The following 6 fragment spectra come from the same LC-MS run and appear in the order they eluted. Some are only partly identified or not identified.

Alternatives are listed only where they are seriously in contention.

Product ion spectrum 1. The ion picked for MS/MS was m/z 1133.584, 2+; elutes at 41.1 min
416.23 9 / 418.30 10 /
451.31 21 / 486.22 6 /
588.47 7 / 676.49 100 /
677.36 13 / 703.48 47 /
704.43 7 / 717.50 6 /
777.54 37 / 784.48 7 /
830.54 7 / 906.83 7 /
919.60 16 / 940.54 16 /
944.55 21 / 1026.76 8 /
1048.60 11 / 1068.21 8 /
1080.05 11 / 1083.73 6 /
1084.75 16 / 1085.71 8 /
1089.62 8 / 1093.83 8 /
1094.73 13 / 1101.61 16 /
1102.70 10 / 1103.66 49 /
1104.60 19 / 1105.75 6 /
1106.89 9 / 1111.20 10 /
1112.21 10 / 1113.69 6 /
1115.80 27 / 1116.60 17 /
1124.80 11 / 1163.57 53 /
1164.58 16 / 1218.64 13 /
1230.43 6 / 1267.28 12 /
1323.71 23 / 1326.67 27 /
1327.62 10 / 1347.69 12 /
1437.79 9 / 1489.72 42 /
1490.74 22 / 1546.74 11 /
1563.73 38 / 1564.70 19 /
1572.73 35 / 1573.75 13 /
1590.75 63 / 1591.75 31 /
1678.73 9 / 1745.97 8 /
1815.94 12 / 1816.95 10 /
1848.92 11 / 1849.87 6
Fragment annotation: 418.30: b1, 451.31: y1, 588.47: b3, 676.49: y3, 677.36: y3 isotope, 703.48: b4, 704.43: b4 isotope, 777.54: y4, 919.60: b6, 940.54: y5, 1048.60: b7, 1103.66: y6, 1104.60: y6 isotope, 1124.80: precursor-H2O++, 1163.57: b8, 1164.58: b8 isotope, 1218.64: y7, 1326.67: b9, 1327.62: b9 isotope, 1347.69: y8, 1489.72: b10, 1490.74: b10 isotope, 1546.74: y10-NH3, 1563.73: y10, 1564.70: y10 isotope, 1572.73: b11-H2O, 1573.75: b11-H2O isotope, 1590.75: b11, 1591.75: b11 isotope, 1678.73: y11, 1815.94: b13, 1816.95: b13 isotope, 1848.92: y13, 1849.87: y13 isotope
Candidates, best first:
#1 (+304.21)-LGLDSEEDYYTPQK(+304.21), 0.99
Formula: C89[13C]14H158N18[15N]4O34
Share of listed intensity explained: 72%
Species: Homo sapiens

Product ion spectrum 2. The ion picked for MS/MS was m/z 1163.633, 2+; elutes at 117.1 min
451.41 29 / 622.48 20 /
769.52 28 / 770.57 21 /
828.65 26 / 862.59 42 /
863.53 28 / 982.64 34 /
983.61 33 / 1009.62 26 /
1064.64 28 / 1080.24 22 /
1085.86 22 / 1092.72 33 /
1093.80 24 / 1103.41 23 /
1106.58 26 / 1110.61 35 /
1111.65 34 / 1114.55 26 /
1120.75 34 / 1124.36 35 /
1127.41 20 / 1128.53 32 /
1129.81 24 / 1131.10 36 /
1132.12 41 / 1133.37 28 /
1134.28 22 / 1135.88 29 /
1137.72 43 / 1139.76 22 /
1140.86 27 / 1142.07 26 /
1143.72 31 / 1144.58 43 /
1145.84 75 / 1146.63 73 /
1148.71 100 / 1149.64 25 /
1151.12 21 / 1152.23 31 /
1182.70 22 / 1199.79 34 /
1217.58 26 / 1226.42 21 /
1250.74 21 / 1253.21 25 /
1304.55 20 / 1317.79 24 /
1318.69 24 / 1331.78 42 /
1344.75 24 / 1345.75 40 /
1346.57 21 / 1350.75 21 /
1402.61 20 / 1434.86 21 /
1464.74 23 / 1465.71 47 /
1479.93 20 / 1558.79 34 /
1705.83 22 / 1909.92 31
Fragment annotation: 451.41: y1, 622.48: y3, 769.52: y4, 862.59: b5, 863.53: b5 isotope, 982.64: y7, 1009.62: b6, 1092.72: b7-H2O, 1093.80: b7-H2O isotope, 1110.61: b7, 1145.84: y8, 1317.79: y10, 1318.69: y10 isotope, 1344.75: b9, 1464.74: y11
Candidates, best first:
#1 (+304.21)-LSIEDFTAYGGVFGNK(+304.21), 0.99
Formula: C95[13C]14H166N20[15N]4O31
Share of listed intensity explained: 24%
Species: Homo sapiens

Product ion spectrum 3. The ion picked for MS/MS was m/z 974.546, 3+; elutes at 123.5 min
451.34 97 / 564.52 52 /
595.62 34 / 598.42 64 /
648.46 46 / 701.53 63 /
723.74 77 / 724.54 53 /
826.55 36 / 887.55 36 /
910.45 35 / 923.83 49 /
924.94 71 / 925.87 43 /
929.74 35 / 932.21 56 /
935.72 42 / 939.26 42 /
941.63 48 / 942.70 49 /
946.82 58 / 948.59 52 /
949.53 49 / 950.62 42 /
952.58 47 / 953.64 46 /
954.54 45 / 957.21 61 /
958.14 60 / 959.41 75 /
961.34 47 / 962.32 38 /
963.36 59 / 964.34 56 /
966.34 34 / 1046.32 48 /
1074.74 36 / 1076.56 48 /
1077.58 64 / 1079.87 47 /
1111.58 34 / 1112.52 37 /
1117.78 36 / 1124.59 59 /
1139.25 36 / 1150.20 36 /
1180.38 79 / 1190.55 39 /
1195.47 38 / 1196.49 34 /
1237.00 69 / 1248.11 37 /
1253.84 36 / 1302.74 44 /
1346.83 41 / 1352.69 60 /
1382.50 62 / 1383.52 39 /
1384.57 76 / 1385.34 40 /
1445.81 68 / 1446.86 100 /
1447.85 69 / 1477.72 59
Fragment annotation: 451.34: y1, 564.52: y2, 701.53: y3, 723.74: y10++, 923.83: y14++, 1076.56: b7, 1111.58: b18++, 1195.47: y19++, 1445.81: y10
Candidates, best first:
#1 (+304.21)-LDLSNNDISSLPYSLGNLHLK(+304.21), 0.90
Formula: C118[13C]14H215N29[15N]4O40
Share of listed intensity explained: 16%
Species: Homo sapiens

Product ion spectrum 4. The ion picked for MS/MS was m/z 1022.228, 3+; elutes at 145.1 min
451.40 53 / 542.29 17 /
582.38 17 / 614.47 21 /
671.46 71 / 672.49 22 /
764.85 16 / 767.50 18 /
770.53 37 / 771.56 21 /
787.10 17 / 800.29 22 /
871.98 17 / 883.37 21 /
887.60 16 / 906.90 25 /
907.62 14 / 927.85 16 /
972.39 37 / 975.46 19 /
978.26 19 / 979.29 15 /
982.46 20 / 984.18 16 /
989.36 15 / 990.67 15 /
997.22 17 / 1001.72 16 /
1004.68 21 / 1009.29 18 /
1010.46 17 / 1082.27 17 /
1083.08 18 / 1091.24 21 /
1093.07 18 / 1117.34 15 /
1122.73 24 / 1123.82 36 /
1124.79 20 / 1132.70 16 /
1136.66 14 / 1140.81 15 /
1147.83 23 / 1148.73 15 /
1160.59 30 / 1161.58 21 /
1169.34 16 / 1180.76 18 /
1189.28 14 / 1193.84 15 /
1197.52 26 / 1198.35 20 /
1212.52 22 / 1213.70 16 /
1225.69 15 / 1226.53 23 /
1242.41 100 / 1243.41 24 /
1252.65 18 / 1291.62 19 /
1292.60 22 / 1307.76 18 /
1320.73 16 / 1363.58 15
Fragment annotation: 451.40: y1, 582.38: y2, 767.50: y4, 787.10: b13++, 972.39: b17++, 975.46: b7, 997.22: y16++, 1093.07: b19++, 1122.73: y7, 1147.83: y19++, 1193.84: y8, 1242.41: b22++, 1307.76: b23++
Candidates, best first:
#1 (+304.21)-LAPANGM(+15.99)PTGENVISVAELINAMK(+304.21), 0.90
Formula: C121[13C]14H228N30[15N]4O41S2
Share of listed intensity explained: 27%
Species: Homo sapiens

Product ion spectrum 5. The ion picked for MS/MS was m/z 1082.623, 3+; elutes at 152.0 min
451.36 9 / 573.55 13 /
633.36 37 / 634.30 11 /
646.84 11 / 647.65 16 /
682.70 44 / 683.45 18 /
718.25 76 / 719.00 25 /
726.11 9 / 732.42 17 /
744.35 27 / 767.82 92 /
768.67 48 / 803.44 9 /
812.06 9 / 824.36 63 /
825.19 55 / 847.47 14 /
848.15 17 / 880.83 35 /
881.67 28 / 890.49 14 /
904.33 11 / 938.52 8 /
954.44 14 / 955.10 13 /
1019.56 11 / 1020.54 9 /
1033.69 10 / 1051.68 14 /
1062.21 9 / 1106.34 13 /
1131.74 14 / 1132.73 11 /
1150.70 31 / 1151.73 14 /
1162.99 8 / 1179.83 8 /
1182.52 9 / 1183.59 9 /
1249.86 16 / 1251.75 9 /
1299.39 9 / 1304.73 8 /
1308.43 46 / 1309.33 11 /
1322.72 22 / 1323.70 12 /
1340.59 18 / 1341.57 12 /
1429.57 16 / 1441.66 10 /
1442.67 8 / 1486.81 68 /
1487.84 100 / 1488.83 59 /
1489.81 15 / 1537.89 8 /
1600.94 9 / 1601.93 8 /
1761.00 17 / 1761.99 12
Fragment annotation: 767.82: b12++, 824.36: b13++, 848.15: b5 or y5, 880.83: b14++, 1106.34: b18++, 1322.72: y22++, 1486.81: y11
Candidates, best first:
#1 (+304.21)-TVPVFESVEAAVLLPEEPVSQLGVK(+304.21), 0.60
#2 another sequence or form, 0.40

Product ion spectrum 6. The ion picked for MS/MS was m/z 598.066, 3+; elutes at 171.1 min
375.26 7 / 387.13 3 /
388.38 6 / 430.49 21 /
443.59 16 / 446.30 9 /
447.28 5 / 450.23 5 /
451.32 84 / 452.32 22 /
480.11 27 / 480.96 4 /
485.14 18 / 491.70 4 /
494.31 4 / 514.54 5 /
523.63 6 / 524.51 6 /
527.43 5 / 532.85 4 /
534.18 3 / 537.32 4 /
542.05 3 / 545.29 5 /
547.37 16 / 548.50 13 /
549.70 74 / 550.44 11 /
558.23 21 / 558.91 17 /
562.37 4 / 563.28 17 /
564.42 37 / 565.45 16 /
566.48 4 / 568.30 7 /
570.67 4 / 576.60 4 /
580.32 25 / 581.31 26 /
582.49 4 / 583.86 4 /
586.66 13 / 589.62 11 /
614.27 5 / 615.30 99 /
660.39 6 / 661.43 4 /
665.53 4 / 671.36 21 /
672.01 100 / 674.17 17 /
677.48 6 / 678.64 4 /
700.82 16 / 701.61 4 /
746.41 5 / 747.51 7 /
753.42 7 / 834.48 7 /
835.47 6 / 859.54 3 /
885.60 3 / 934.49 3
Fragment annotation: 443.59: b5++, 451.32: y1, 452.32: y1 isotope, 547.37: y2-NH3, 549.70: b7-H2O++, 558.23: b7++ or y7-H2O++, 564.42: y2, 565.45: y2 isotope, 615.30: b8++, 671.36: b9++, 677.48: y3, 678.64: y3 isotope, 885.60: b5
Candidates, best first:
#1 (+304.21)-ILQIITELIK(+304.21), 0.90
Formula: C72[13C]14H152N14[15N]4O21
Share of listed intensity explained: 45%
Species: Homo sapiens

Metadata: Sample species: Homo sapiens. Enzyme: trypsin. Spectra were acquired by CID fragmentation; the instrument was Orbitrap Fusion Lumos. Fragment m/z values are accurate only to about 0.5.